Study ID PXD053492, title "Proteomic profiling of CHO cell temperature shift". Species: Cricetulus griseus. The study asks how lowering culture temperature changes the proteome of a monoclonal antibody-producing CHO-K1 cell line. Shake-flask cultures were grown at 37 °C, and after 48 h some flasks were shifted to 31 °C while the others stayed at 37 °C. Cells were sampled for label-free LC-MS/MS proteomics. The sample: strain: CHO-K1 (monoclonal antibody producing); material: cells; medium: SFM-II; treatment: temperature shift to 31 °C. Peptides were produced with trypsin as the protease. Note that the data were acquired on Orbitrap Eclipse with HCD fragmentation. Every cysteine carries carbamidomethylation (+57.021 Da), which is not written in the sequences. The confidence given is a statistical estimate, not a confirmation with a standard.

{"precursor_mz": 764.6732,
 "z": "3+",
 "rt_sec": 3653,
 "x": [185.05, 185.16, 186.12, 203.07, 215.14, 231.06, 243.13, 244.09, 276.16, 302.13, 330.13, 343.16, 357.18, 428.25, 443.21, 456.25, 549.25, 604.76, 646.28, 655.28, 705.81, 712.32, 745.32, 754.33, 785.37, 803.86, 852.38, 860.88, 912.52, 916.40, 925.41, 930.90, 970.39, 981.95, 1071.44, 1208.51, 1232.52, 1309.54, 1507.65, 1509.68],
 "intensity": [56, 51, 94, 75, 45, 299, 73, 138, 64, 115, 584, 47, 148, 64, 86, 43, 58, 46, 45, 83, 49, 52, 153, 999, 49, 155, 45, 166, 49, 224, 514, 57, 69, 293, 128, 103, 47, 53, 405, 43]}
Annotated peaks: {"y2": 276.16, "y5": 549.25, "y6": 712.32, "y8": 970.39, "y9": 1071.44, "y10": 1208.51, "y10 2+": 604.76, "y11": 1309.54, "y11 2+": 655.28, "y12 2+": 705.81, "y13": 1507.65, "y13 2+": 754.33, "y14 2+": 803.86, "y15 2+": 860.88, "y16 2+": 925.41, "y17 2+": 981.95, "b2": 231.06, "b3": 330.13, "b4": 443.21, "b7": 785.37, "y11-H2O 2+": 646.28, "y13-H2O 2+": 745.32, "y15-NH3 2+": 852.38, "y16-H2O 2+": 916.40, "a2": 203.07, "a3": 302.13, "internal-IE-CO": 215.14, "internal-IE": 243.13, "internal-EN": 244.09, "internal-ENV": 343.16, "internal-IEN": 357.18, "internal-VIEN": 456.25}
Peptide: DDVIENVPTTHTEEYSGEEK
Probability correct: 99%
Not ruled out: none close
Mods: none
Chemical formula: C96H146N24O41
Calculated monoisotopic mass: 2291.0077 Da
Residues the ladder does not order: S16-E18, E19-K20